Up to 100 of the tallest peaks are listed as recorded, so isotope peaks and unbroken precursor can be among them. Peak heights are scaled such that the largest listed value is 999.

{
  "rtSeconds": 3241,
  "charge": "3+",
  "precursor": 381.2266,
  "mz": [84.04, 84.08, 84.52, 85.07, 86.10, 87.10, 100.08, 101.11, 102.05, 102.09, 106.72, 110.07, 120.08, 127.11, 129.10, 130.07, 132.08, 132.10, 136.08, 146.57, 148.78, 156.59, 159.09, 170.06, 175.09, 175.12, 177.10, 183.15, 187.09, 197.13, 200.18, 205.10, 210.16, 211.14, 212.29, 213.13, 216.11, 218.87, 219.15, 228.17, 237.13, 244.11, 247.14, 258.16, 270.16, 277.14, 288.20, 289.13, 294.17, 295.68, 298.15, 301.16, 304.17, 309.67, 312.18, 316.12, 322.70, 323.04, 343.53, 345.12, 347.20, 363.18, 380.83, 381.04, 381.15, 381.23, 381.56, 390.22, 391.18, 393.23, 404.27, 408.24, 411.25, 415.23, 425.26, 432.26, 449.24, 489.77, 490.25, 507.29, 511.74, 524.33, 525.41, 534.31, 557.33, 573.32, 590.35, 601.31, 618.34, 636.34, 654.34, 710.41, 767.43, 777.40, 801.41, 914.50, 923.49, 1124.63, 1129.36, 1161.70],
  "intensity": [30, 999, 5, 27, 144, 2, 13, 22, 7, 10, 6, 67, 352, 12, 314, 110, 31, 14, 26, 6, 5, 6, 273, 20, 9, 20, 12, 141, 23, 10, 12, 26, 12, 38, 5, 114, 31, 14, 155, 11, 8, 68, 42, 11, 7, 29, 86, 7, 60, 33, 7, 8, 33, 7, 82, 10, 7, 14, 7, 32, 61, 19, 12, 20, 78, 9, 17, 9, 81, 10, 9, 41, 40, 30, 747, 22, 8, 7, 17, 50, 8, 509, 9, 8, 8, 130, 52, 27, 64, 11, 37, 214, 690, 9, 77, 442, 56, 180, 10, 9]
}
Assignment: KVFGWVHRL
Estimated confidence: high, 99%
Mods: none; Mass error: +2.0 ppm; Share of listed intensity explained: 75%; Bond coverage: 8 of 8; From protein: Asparagine--tRNA ligase, cytoplasmic (NARS1, O43776); Position in protein: 129-137; Taxon: Homo sapiens; Observed mass: 1140.658 Da
Assigned peaks:
132.10	y1+
288.20	y2+
425.26	y3+
213.13	y3++
524.33	y4+
710.41	y5+
767.43	y6+
914.50	y7+
507.29	y8++
228.17	b2+
432.26	b4+
618.34	b5+
309.67	b5++
408.24	y3-NH3+
347.20	y5-NH3++
449.24	y7-NH3++
210.16	b2-H2O+
211.14	b2-NH3+
415.23	b4-NH3+
601.31	b5-NH3+
301.16	b5-NH3++
101.11	a1+
200.18	a2+
404.27	a4+
590.35	a5+
177.10	int FG-CO
205.10	int FG
216.11	int GW-CO
219.15	int VF-CO
237.13	int VH
244.11	int GW
247.14	int VF
294.17	int HR
304.17	int VFG
391.18	int FGW
393.23	int VHR
490.25	int VFGW
84.08	imm K-NH3
86.10	imm L/I
110.07	imm H
120.08	imm F
159.09	imm W
87.10	imm L/I isotope

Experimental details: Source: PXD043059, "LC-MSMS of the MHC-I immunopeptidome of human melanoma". This sample is of Homo sapiens origin. The sample: extract: MHC class I immunoprecipitated peptides. No protease digestion was performed before the peptides were measured. Tandem mass spectra were obtained on orbitrap.